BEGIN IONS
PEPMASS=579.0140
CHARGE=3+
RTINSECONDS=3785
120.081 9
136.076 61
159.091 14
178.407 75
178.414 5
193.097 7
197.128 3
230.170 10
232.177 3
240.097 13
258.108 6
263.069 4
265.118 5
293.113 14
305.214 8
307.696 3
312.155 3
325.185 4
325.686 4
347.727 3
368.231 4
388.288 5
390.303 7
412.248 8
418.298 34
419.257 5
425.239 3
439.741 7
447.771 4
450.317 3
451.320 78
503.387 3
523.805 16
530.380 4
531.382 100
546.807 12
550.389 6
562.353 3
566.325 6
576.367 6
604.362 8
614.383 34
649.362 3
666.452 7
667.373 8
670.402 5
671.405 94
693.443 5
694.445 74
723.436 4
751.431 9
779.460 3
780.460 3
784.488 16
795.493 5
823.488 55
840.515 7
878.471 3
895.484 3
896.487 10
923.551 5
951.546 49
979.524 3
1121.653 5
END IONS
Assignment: [TMTpro]-LLYEQLGYK[TMTpro]
Probability: 99%
Mods: a TMTpro tag on the N-terminus and a TMTpro tag on K9
Elemental formula: C70[13C]14H133N13[15N]4O21
Theoretical neutral mass: 1734.0213 Da
Precursor error: -0.7 ppm
Bond coverage: 8 of 8
Species: Homo sapiens
Measured neutral mass: 1734.020 Da
Peptide ends: one end was not made by the enzyme
Residues the ladder does not order: none
Peak labels:
451.320 → y1
614.383 → y2
307.696 → y2²⁺
671.405 → y3
784.488 → y4
418.298 → b1
531.382 → b2
694.445 → b3
823.488 → b4
951.546 → b5
1121.653 → b7
390.303 → a1
503.387 → a2
666.452 → a3
795.493 → a4
923.551 → a5
240.097 → int. EQ-H2O
258.108 → int. EQ
265.118 → int. YE-CO
293.113 → int. YE
136.076 → imm Y
305.214 → cleaved tag

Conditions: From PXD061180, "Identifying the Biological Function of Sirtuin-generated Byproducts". The specimen is from Homo sapiens. Conditions of this sample: strain: HCT116; material: cell lysate; extract: soluble fraction after 48-58 °C heat gradient; multiplexed treatments: water control, O-acetyl-ADP-ribose, ADP-ribose, nicotinamide, NAD, AMP (1 mM each). Proteins were proteolysed with trypsin. MS2 spectra: HCD, acquired on Orbitrap Fusion Lumos.